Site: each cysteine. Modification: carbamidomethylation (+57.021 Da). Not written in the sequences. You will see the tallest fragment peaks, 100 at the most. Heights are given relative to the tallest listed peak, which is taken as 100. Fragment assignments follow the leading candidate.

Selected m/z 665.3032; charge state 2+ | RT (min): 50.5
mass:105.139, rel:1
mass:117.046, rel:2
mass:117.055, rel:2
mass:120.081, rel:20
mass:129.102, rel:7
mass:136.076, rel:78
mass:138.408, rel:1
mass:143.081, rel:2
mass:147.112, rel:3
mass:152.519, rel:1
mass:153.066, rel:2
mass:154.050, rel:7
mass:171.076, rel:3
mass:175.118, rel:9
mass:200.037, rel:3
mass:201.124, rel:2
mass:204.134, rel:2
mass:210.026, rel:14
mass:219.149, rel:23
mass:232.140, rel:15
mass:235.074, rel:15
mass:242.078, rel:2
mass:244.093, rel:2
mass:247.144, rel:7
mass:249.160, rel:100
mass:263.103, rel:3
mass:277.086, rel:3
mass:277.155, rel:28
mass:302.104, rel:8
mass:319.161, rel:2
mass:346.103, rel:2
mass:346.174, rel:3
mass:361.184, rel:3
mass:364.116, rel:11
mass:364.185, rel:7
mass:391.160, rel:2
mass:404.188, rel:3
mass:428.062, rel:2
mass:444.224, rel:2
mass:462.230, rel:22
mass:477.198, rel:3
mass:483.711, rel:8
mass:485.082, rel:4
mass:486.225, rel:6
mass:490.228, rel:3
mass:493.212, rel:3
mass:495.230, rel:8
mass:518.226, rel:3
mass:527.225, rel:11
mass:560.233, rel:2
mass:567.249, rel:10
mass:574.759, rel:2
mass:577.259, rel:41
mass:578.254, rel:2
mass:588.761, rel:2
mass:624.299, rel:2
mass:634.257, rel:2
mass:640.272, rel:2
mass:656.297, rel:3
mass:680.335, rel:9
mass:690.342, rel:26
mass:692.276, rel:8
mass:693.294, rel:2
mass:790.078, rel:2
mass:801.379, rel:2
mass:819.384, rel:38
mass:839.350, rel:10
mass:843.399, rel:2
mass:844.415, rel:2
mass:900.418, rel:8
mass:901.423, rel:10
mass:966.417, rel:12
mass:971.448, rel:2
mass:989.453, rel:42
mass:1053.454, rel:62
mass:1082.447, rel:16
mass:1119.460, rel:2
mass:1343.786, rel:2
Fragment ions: 175.118 y1, 232.140 y2, 361.184 y3, 462.230 y4, 577.259 y5, 690.342 y6, 819.384 y7, 966.417 y8, 483.711 y8^2+, 1053.454 y9, 527.225 y9^2+, 277.155 b2, 364.185 b3, 640.272 b5, 444.224 y4-H2O, 560.233 y5-NH3, 801.379 y7-H2O, 989.453 y9-CH4SO, 495.230 y9-CH4SO^2+, 518.226 y9-H2O^2+, 574.759 y10-H2O^2+, 346.174 b3-H2O, 493.212 b4-H2O, 249.160 a2, 656.297 prec-H2O^2+, 201.124 internal-LS, 235.074 internal-SM(+15.99), 277.086 internal-M(+15.99)E, 364.116 internal-SM(+15.99)E, 477.198 internal-LSM(+15.99)E, 136.076 immonium Y
Proposed peptide: YLSM(+15.99)ELDTEGR
Certainty: very strong, 99%
Elemental formula: C55H88N14O22S
Monoisotopic mass: 1328.5918 Da
Mass error: +0.0 ppm
Share of listed intensity explained: 71%
Neutral mass: 1328.592 Da

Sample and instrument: This sample is of Arabidopsis thaliana origin. Recorded for this sample: strain: Columbia-0; genotype: wild type. Proteins were subjected to digestion with trypsin. The fragmentation method was HCD, and the measurements were made on Q Exactive HF.